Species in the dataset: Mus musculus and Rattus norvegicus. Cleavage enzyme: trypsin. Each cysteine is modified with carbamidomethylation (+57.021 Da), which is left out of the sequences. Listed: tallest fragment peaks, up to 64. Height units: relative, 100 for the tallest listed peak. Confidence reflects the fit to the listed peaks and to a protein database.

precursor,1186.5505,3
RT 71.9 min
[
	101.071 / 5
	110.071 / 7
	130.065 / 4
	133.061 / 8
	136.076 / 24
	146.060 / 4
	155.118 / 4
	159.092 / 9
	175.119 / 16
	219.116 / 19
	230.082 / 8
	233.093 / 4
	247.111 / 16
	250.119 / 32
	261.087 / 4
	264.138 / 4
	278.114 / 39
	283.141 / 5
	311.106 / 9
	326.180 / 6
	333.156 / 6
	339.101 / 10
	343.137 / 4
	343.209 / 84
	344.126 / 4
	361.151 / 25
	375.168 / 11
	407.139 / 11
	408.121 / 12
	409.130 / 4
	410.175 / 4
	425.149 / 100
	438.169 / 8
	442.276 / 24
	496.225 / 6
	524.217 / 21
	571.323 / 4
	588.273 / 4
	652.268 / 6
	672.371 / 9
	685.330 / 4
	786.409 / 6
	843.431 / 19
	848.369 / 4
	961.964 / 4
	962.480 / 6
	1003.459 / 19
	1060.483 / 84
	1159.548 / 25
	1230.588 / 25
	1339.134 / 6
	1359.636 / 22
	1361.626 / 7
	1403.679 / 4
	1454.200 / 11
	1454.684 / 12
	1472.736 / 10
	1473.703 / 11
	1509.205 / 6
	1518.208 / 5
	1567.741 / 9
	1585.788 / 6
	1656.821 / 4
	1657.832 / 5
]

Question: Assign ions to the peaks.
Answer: 101.071 [Imm-Q] | 110.071 [Imm-H] | 136.076 [Imm-Y] | 175.119 [y1] | 219.116 [internal M(ox)V-CO] | 247.111 [internal M(ox)V] | 250.119 [a2] | 261.087 [b2-NH3] | 278.114 [b2] | 311.106 [internal YM(ox)] | 326.180 [y3-NH3] | 343.209 [y3] | 361.151 [b3-CH4SO] | 375.168 [internal M(ox)VQ] | 407.139 [b3-H2O] | 408.121 [b3-NH3] | 410.175 [internal YM(ox)V] | 425.149 [b3] | 442.276 [y4] | 496.225 [a4] | 524.217 [b4] | 571.323 [y5] | 588.273 [b5-CH4SO] | 652.268 [b5] | 672.371 [y6] | 786.409 [y7] | 843.431 [y8] | 961.964 [y18(2+)] | 1003.459 [y9] | 1060.483 [y10] | 1159.548 [y11] | 1230.588 [y12] | 1359.636 [y13] | 1454.684 [y14-H2O] | 1472.736 [y14] | 1509.205 [y27-NH3(2+)] | 1585.788 [y15] | 1656.821 [y16] | 1657.832 [y16 13C]

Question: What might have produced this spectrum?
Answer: NYM(ox)VQTEDQYSFIHEALLEAVGCGNTEVPAR
Confidence: 0.99

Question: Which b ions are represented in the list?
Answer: b2, b3, b4 and b5.

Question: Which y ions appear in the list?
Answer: y1, y3, y4, y5, y6, y7, y8, y9, y10, y11, y12, y13, y14, y15, y16 and y18.